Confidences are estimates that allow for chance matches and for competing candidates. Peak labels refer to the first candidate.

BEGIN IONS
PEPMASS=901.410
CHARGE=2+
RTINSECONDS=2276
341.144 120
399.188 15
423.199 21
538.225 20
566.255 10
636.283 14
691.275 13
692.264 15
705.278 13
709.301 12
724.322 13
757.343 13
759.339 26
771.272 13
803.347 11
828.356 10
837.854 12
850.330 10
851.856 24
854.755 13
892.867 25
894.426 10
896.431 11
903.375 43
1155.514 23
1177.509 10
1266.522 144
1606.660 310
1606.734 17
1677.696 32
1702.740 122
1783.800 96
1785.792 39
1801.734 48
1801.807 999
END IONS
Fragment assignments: 636.283 (y6) | 1155.514 (y10) | 803.347 (y14^2) | 1702.740 (y15) | 399.188 (b4) | 828.356 (b15^2) | 1801.807 (p)
Top hit: VPSDTFFDKEDGTTDK
Match probability: 90%
Formula: C78H116N18O31
Monoisotopic mass: 1800.8054 Da
Matched intensity: 51%
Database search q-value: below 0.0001
Order not shown by the fragments: S3-D4, T5-F6, F7-E10, D11-D15

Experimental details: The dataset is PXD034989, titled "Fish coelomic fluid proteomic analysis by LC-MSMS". Enzymatic digestion was performed using trypsin. Mass spectrometer: timsTOF Pro.